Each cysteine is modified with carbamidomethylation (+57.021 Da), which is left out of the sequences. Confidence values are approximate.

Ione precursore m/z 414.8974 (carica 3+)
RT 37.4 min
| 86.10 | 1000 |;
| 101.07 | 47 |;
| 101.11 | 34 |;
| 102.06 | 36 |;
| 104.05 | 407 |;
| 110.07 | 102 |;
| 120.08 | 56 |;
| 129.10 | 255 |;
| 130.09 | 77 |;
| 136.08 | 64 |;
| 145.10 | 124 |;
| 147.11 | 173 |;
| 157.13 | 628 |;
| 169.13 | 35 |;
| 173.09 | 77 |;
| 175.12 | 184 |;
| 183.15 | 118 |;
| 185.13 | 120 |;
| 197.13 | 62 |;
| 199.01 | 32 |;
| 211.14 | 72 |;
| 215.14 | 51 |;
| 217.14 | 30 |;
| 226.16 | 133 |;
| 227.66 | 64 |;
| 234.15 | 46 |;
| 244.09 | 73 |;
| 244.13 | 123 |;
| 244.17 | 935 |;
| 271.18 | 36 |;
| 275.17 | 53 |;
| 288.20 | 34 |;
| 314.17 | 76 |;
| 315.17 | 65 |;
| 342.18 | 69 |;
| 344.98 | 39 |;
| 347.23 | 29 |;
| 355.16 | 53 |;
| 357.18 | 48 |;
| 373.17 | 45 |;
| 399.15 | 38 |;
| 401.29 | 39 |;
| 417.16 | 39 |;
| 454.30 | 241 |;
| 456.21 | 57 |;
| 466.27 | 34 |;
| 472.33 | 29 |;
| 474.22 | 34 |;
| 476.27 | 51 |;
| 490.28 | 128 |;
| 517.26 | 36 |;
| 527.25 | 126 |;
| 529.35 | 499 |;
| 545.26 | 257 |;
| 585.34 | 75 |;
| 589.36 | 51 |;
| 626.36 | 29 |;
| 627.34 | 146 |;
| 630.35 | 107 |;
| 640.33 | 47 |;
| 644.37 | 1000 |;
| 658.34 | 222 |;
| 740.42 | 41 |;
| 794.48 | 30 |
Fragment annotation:
147.11,y1
244.17,y2
454.30,y4
227.66,y4^2+
585.34,y5
244.13,b2
373.17,b3
474.22,b4
545.26,b5
658.34,b6
129.10,y1-18
130.09,y1-17
226.16,y2-18
355.16,b3-18
456.21,b4-18
527.25,b5-18
640.33,b6-18
101.11,a1
517.26,a5
630.35,a6
145.10,internal TA-28
173.09,internal TA
183.15,internal PI-28
211.14,internal PI
342.18,internal IMP
417.16,internal DETA
86.10,L/I immonium
102.06,E immonium
104.05,M immonium
Putative peptide: KDETAIMPIPK, confident, 99%
PTMs: none
Elemental formula: C55H95N13O17S
Monoisotopic mass: 1241.6690 Da
Cleavages seen: 8 of 10
Observed mass: 1241.670 Da
Further peaks fit a co-eluting peptide: AIDGALIR, 2+, precursor 414.75. Ions: y1 175.12, b2 185.13, y2 288.20, b4 357.18, y3 401.29, y4 472.33, y5 529.35, y6 644.37

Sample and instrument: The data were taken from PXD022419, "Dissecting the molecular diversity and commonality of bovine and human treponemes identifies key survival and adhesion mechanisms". The sample: organism: Treponema phagedenis; material: cell pellet. The protein sample was treated with trypsin for digestion. The instrument was Q Exactive.